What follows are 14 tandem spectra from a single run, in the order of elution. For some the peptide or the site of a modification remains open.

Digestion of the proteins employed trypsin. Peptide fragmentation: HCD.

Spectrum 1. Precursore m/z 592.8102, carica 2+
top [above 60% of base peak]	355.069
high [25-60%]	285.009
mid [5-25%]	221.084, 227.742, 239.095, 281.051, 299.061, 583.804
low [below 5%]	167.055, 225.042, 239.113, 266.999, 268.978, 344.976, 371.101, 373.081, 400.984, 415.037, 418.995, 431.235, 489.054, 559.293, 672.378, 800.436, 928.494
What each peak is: 239.113 b2-H2O, 431.235 y3, 559.293 y4, 583.804 p-H2O(2+), 672.378 y5, 800.436 y6, 928.494 y7
Peptide call: QQQQLQQQR - 0.90
Calculated monoisotopic mass: 1183.6058 Da

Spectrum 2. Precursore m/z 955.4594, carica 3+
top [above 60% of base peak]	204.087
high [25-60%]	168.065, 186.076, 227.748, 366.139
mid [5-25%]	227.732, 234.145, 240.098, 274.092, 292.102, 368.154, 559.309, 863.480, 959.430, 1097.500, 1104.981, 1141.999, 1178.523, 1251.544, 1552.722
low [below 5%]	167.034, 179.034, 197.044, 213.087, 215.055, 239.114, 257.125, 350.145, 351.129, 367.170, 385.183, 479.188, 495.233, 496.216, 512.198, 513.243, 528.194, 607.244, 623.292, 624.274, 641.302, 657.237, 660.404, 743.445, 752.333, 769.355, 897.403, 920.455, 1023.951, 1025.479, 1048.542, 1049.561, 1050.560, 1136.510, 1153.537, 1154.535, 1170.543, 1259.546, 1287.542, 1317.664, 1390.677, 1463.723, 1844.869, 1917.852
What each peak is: 234.145 y2, 239.114 b2-H2O, 240.098 b2-NH3, 257.125 b2, 367.170 b3-H2O, 368.154 b3-NH3, 385.183 b3, 495.233 b4-H2O, 496.216 b4-NH3, 513.243 b4, 559.309 y5, 623.292 b5-H2O, 624.274 b5-NH3, 641.302 b5, 752.333 b6-NH3, 769.355 b6, 920.455 y15(2+), 1025.479 b8, 1136.510 b9-NH3, 1153.537 b9, 1154.535 b9 iso1
Peptide call: QQQQQQQQQQQQQQQQQQPDLSK - 0.90
Calculated monoisotopic mass: 2863.3557 Da

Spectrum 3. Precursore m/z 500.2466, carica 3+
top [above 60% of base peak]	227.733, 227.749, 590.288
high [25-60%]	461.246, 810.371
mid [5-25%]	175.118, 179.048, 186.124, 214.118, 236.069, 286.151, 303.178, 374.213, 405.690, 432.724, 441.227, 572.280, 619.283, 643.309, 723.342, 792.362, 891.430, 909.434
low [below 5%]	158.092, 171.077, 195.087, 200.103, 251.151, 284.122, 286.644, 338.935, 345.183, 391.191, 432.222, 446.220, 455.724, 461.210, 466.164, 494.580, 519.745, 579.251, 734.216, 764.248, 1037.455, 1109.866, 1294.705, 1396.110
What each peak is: 158.092 y1-NH3, 175.118 y1, 186.124 a2, 195.087 int(HG), 200.103 int(AQ), 214.118 b2, 251.151 int(IH), 286.151 y2-NH3, 286.644 y5-H2O(2+), 303.178 y2, 345.183 y6(2+), 374.213 y3, 405.690 b8(2+), 461.246 y4, 519.745 b10(2+), 572.280 y5-H2O, 590.288 y5, 643.309 y12(2+), 723.342 b7, 792.362 b8-H2O, 810.371 b8, 909.434 b9
Peptide call: NVIHGSDSVESAQR - 0.99
Calculated monoisotopic mass: 1497.7172 Da

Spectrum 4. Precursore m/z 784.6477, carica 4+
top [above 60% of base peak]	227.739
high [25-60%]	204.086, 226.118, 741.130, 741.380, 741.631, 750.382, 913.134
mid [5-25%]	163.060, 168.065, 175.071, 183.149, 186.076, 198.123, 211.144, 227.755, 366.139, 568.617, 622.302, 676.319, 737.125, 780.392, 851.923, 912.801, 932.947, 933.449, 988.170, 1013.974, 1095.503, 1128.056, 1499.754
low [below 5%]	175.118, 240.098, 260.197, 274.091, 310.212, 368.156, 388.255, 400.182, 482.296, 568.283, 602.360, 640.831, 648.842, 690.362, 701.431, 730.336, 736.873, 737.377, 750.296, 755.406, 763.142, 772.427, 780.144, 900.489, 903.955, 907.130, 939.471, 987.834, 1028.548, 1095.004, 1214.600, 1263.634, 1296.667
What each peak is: 175.071 b2, 260.197 y2, 388.255 y3, 400.182 b4, 741.130 y25(4+), 741.380 y25(4+) iso1, 741.631 y25(4+) iso2, 755.406 y6-NH3, 772.427 y6, 780.144 p-H2O(4+), 780.392 p-NH3(4+), 900.489 y7, 912.801 y23(3+), 913.134 y23(3+) iso1, 987.834 y25(3+), 988.170 y25(3+) iso1, 1028.548 y8, 1128.056 y18(2+), 1263.634 y21(2+)
Peptide call: SSPQPLVATPSQHHQQQQQQQQQQQIK - 0.90
Calculated monoisotopic mass: 3134.5606 Da

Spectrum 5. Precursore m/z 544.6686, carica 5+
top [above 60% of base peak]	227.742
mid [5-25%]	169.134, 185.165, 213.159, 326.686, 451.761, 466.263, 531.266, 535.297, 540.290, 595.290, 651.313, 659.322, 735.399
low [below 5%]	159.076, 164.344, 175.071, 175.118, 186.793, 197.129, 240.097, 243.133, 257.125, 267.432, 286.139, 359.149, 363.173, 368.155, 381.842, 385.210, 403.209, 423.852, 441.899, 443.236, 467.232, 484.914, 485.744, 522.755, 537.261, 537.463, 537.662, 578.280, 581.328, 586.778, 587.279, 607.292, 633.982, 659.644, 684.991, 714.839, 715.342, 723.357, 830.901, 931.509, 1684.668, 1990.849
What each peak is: 175.118 y1, 185.165 a2, 213.159 b2, 286.139 int(LDG), 385.210 b4, 403.209 y7(2+), 443.236 y4, 467.232 y8(2+), 522.755 y9-NH3(2+), 531.266 y9(2+), 540.290 y5, 581.328 b6-H2O, 586.778 y10-NH3(2+), 595.290 y10(2+), 659.322 y11(2+), 714.839 y12-NH3(2+), 715.342 y12-NH3(2+) iso1, 723.357 y12(2+), 830.901 y14(2+)
Peptide call: VLDGLTAGSSSASQQQQQQQHPPGNR - 0.90
Calculated monoisotopic mass: 2718.3070 Da

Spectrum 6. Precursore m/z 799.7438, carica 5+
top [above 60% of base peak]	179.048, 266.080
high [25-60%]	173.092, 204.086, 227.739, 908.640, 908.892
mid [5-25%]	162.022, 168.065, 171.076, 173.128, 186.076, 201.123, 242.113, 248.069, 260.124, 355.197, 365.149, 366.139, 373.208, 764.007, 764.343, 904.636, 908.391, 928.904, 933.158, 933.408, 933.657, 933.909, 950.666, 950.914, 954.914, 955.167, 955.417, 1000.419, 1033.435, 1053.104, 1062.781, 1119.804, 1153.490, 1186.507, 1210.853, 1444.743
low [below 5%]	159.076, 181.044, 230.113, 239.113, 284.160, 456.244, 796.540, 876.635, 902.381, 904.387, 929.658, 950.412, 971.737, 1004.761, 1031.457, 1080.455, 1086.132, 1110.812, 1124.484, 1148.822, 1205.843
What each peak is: 159.076 int(AS), 173.092 b2, 173.128 int(SL-CO), 179.048 y1, 201.123 int(SL), 239.113 int(TH), 242.113 b3-H2O, 248.069 y2-H2O, 260.124 b3, 266.080 y2, 355.197 b4-H2O, 365.149 y3, 373.208 b4, 456.244 b5-H2O, 1210.853 b35(3+)
Peptide call: TASLTSASSVDGSRPQPC(cam)THSDSSEGMGQVNHTMEVSC(cam) - 0.60

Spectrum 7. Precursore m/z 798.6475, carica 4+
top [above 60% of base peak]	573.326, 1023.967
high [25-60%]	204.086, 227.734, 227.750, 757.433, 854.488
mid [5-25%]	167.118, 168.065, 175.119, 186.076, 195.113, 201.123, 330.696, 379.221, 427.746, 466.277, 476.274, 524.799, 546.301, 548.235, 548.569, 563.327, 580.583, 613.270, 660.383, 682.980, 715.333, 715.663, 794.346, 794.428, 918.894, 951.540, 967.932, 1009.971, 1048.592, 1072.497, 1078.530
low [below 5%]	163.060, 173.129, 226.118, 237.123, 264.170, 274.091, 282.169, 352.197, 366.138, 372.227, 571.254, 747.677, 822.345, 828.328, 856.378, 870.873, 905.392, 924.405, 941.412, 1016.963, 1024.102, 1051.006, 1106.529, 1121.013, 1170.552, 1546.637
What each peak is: 167.118 int(PP-CO), 173.129 a2, 175.119 y1, 195.113 int(PP), 201.123 b2, 282.169 y5(2+), 330.696 y6(2+), 352.197 y3-NH3, 379.221 y7(2+), 427.746 y8(2+), 466.277 y4, 476.274 y9(2+), 524.799 y10(2+), 546.301 y5-NH3, 548.235 b13(3+), 548.569 b13(3+) iso1, 563.327 y5, 573.326 y11(2+), 580.583 b14(3+), 660.383 y6, 682.980 b17(3+), 715.333 b18(3+), 715.663 b18(3+) iso1, 747.677 b19(3+), 757.433 y7, 828.328 b7, 854.488 y8, 918.894 b15(2+), 941.412 b8, 951.540 y9, 1023.967 b17(2+), 1048.592 y10, 1072.497 b18(2+), 1121.013 b19(2+)
Peptide call: VTDSC(cam)QHIC(cam)QC(cam)RPPPPLPPPPPPPPPPR - 0.99
Calculated monoisotopic mass: 3190.5627 Da

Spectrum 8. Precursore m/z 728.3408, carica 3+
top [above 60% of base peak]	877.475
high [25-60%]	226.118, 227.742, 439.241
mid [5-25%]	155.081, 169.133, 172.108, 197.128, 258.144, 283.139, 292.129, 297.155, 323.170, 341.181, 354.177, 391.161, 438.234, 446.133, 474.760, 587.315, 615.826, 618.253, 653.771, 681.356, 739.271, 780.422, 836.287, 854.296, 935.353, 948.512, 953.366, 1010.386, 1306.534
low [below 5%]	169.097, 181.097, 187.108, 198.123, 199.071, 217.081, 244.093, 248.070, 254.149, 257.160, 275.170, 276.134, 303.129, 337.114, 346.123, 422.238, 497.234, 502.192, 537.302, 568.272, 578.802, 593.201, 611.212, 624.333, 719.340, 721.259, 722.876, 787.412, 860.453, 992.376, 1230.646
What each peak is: 155.081 int(GP), 169.097 int(AP), 169.133 int(PV-CO), 187.108 int(SV), 197.128 int(PV), 198.123 int(PQ-CO), 199.071 b2-H2O, 217.081 b2, 226.118 int(PQ), 244.093 int(QD), 248.070 int(SC(cam)), 254.149 int(VGP), 257.160 y2-H2O, 258.144 y2-NH3, 275.170 y2, 276.134 int(FQ), 283.139 int(GPQ), 292.129 int(YQ), 297.155 int(PQA), 341.181 y6(2+), 354.177 int(GPQA), 391.161 int(FQD), 438.234 y3, 439.241 y8(2+), 446.133 b4-H2O, 474.760 y9(2+), 537.302 y4, 578.802 y11-NH3(2+), 587.315 y11(2+), 593.201 b5-H2O, 611.212 b5, 615.826 y12(2+), 624.333 y5, 681.356 y6, 721.259 b6-H2O, 722.876 y14(2+), 739.271 b6, 780.422 y7, 836.287 b7-H2O, 854.296 b7, 877.475 y8, 935.353 b8-H2O, 948.512 y9, 953.366 b8, 992.376 b9-H2O, 1010.386 b9, 1230.646 y12, 1306.534 b12
Peptide call: ESSC(cam)FQDVGPQAPVGSVYQK - 0.99
Calculated monoisotopic mass: 2182.0001 Da

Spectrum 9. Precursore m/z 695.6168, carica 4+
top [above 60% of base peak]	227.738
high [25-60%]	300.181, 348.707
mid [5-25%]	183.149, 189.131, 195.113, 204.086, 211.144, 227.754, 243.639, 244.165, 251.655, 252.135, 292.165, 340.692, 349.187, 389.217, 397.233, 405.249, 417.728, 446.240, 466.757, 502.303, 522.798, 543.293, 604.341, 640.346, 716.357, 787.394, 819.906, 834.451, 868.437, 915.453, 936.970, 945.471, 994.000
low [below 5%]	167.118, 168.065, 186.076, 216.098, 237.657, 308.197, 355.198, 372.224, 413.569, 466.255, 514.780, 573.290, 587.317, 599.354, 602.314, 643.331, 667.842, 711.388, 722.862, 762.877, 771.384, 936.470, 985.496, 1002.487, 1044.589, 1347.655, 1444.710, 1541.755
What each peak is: 183.149 a2, 211.144 b2, 244.165 y2, 252.135 int(PPG), 292.165 int(PPP), 308.197 b3, 349.187 int(PPPG), 355.198 y3-NH3, 372.224 y3, 389.217 int(PPPP), 405.249 b4, 446.240 int(PPPPG), 502.303 b5, 543.293 int(PPPPPG), 587.317 int(PPPPPT), 599.354 b6, 602.314 y5, 716.357 y6, 722.862 y13(2+), 762.877 y14-NH3(2+), 771.384 y14(2+), 787.394 y7, 819.906 y15(2+), 868.437 y16(2+), 915.453 y8, 936.470 y18-H2O(2+), 936.970 y18-H2O(2+) iso1, 945.471 y18(2+), 994.000 y19(2+), 1002.487 y9, 1044.589 b11, 1347.655 y12, 1444.710 y13, 1541.755 y14
Peptide call: PIPPPPPPPPGPPPPPTFSQANTEQPK - 0.99
Calculated monoisotopic mass: 2778.4381 Da

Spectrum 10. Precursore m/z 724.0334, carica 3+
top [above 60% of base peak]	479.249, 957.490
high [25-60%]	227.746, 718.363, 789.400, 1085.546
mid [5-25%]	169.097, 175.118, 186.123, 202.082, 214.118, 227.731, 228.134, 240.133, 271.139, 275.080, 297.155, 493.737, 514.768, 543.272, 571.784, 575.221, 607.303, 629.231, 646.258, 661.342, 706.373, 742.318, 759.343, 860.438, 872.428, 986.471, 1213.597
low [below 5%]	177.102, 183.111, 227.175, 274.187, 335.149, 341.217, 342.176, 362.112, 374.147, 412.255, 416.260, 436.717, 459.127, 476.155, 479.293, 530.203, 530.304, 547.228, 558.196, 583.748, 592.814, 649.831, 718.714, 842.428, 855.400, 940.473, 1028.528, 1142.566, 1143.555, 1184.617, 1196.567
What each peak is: 169.097 int(AP), 175.118 y1, 186.123 int(NV-CO), 202.082 b2, 214.118 int(NV), 227.175 int(II), 228.134 int(IN), 240.133 int(APA), 271.139 int(NVG), 274.187 y2, 275.080 int(NC(cam)), 297.155 int(GAPA), 341.217 int(IIN), 342.176 int(NVGA), 362.112 b3, 374.147 int(C(cam)NV), 412.255 int(AIIN), 416.260 y4, 459.127 b4-NH3, 476.155 b4, 479.249 y10(2+), 514.768 y11(2+), 530.304 y5, 547.228 a5, 558.196 b5-NH3, 575.221 b5, 592.814 y13(2+), 629.231 b6-NH3, 646.258 b6, 649.831 y14(2+), 661.342 y6, 706.373 y15(2+), 718.363 y7, 742.318 b7-NH3, 759.343 b7, 789.400 y8, 855.400 b8-NH3, 860.438 y9, 872.428 b8, 957.490 y10, 986.471 b9, 1028.528 y11, 1085.546 b10, 1142.566 b11, 1184.617 y13, 1196.567 b12-NH3, 1213.597 b12
Peptide call: SNC(cam)NVAIINVGAPAAGMNAAVR - 0.99
Calculated monoisotopic mass: 2169.0783 Da

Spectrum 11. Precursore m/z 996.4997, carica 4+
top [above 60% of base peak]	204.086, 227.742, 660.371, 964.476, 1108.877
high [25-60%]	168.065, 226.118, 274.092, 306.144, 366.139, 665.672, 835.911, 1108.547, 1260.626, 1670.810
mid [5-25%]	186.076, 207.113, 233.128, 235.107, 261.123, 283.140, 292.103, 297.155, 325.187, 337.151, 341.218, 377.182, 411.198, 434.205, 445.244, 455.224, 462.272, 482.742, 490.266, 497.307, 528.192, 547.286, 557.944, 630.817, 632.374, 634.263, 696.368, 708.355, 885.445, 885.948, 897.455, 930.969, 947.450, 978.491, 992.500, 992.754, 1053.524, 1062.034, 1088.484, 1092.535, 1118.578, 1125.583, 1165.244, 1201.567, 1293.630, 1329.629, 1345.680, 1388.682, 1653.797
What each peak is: 207.113 a2, 226.118 int(QP), 233.128 int(PY-CO), 235.107 b2, 261.123 int(PY), 283.140 int(PGQ), 297.155 int(QPA), 306.144 b3, 325.187 int(PQV), 377.182 b4, 411.198 int(PGQQ), 455.224 int(QPQT), 462.272 a5, 482.742 y8(2+), 490.266 b5, 547.286 b6, 630.817 y11(2+), 632.374 a7, 634.263 int(PYMNQ), 660.371 b7, 665.672 y18(3+), 696.368 int(PQTQLQ), 708.355 y19(3+), 835.911 y15(2+), 885.445 y16(2+), 885.948 y16(2+) iso1, 897.455 y24(3+), 947.450 y8-NH3, 964.476 y8, 1053.524 y19-NH3(2+), 1062.034 y19(2+), 1092.535 y9, 1108.547 y29(3+), 1108.877 y29(3+) iso1, 1118.578 y20(2+), 1165.244 y31(3+), 1260.626 y11, 1293.630 b12, 1345.680 y24(2+), 1388.682 y12, 1653.797 y15-NH3, 1670.810 y15
Peptide call: AYAALGLPYMNQPQTQLQPQVPGQQPAQPPAHQQMR - 0.90
Calculated monoisotopic mass: 3981.9730 Da

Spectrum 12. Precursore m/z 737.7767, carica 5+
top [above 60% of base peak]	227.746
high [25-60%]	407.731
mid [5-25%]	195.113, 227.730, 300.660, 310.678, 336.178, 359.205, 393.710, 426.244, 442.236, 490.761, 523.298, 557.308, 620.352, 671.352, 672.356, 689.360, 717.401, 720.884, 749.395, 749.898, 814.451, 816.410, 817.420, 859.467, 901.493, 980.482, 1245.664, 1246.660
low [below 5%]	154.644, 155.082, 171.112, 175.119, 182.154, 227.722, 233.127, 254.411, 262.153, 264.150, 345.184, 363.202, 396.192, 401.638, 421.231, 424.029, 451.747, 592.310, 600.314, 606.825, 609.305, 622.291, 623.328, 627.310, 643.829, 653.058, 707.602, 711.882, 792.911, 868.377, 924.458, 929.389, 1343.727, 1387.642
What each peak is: 171.112 b2, 175.119 y1, 262.153 y5(2+), 310.678 y6(2+), 359.205 y7(2+), 363.202 int(APPP), 407.731 y8(2+), 426.244 y4, 523.298 y5, 557.308 int(PPPPPA), 592.310 int(PPPQTA), 620.352 y6, 627.310 int(PPPTFS), 672.356 y13(2+), 711.882 y14-H2O(2+), 717.401 y7, 720.884 y14(2+), 749.395 y15(2+), 749.898 y15(2+) iso1, 792.911 y16(2+), 814.451 y8, 859.467 b9, 901.493 y9, 1246.660 y12
Peptide call: GIPPPPQTAPPPPPAPYYFDSGPPPTFSPPPPPPGR - 0.90
Calculated monoisotopic mass: 3683.8453 Da

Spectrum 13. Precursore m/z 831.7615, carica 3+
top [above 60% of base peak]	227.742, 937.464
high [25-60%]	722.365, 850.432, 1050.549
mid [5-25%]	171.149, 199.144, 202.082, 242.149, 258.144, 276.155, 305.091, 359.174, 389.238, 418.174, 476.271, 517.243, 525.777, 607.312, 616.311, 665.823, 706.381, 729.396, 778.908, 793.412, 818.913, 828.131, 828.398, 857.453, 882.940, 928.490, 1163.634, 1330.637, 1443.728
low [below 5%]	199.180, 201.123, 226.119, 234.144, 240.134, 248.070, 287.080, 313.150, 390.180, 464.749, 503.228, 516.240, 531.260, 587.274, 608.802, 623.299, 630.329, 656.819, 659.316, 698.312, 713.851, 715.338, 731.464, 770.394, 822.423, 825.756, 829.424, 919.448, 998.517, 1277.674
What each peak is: 171.149 a2, 199.144 b2, 201.123 int(IS), 202.082 int(SN), 242.149 int(LQ), 248.070 int(C(cam)S), 258.144 y2-H2O, 276.155 y2, 287.080 int(C(cam)SG-H2O), 305.091 int(C(cam)SG), 359.174 b3, 389.238 y3, 418.174 int(C(cam)SGL), 476.271 y4, 503.228 b5, 525.777 y10(2+), 607.312 y5, 616.311 b6, 706.381 y6, 729.396 b7, 793.412 y7, 818.913 y16(2+), 825.756 p-H2O(3+), 850.432 y8, 857.453 b8, 882.940 y17(2+), 919.448 y9-H2O, 928.490 b9, 937.464 y9, 1050.549 y10, 1163.634 y11, 1277.674 y12, 1330.637 b13, 1443.728 b14
Peptide call: VVC(cam)SGLLQASNSNLISGSVMSIEK - 0.99
Calculated monoisotopic mass: 2492.2615 Da

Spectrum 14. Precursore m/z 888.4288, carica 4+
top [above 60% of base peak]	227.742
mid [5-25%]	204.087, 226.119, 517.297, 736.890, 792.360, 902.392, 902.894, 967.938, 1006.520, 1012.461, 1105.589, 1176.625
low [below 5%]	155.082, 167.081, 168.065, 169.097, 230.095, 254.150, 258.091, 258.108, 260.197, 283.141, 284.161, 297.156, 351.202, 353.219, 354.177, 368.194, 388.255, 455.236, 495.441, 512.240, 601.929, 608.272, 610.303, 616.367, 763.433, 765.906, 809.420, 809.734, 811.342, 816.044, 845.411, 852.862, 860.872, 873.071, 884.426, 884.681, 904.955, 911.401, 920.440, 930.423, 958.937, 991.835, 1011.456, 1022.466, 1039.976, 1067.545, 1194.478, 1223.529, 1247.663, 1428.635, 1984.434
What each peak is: 230.095 a2, 254.150 int(PGV), 258.091 b2, 260.197 y2, 283.141 int(GPQ), 297.156 int(PQA), 351.202 int(PPGV), 353.219 int(PGVV), 354.177 int(GPQA), 368.194 int(PQAA), 388.255 y3, 517.297 y4, 610.303 b6, 616.367 y5, 736.890 y13(2+), 763.433 y6, 811.342 b15(2+), 860.872 b16(2+), 902.392 b17-H2O(2+), 902.894 b17-H2O(2+) iso1, 911.401 b17(2+), 958.937 b18-H2O(2+), 967.938 b18(2+), 1006.520 y8, 1011.456 b19(2+), 1039.976 b20(2+), 1105.589 y9, 1176.625 y10, 1247.663 y11
Peptide call: C(cam)PPGVVPAC(cam)HNSEDTVTISGPQAAVNEFVEQLK - 0.99
Calculated monoisotopic mass: 3549.6868 Da